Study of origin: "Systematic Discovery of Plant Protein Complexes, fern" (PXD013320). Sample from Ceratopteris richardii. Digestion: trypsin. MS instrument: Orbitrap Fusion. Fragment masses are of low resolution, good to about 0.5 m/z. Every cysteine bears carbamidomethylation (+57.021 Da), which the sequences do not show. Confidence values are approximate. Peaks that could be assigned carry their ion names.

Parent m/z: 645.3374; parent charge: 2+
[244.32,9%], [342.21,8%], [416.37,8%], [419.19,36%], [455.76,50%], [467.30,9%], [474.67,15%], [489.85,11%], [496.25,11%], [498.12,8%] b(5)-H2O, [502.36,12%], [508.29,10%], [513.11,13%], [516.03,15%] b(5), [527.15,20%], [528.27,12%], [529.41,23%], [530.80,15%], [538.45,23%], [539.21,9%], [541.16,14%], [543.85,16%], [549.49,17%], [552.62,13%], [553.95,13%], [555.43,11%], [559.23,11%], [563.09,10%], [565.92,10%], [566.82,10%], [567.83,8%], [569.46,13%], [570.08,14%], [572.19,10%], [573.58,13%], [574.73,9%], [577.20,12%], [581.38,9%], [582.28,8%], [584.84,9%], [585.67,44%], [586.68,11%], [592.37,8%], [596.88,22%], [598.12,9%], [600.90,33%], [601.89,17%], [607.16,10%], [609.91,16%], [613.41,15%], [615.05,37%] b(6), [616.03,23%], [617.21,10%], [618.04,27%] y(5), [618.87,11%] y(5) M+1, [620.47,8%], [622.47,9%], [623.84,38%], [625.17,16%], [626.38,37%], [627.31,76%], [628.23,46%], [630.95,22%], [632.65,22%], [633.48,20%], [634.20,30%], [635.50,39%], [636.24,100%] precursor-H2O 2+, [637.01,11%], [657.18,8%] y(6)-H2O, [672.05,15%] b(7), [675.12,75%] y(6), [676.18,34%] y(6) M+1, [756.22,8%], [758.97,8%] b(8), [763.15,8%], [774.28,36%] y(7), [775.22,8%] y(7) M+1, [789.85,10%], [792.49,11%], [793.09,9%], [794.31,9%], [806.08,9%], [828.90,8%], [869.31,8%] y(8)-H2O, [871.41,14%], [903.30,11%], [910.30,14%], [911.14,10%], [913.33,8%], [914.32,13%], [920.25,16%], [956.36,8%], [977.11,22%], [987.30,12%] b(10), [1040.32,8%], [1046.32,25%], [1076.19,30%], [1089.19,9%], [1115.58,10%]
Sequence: VSSELVGSDIQR, very strong
Modified residues: none
Mass error: -1.6 ppm
Share of listed intensity explained: 22%
Bond coverage: 5 of 11
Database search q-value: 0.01
Protein: ER membrane protein complex subunit 1 (KP509_28G050000, A0A8T2RE91)
Position in protein: 368-379
Protein's organism: Ceratopteris richardii
Order not fixed by the main ion series: V1-L5, D9-I10, Q11-R12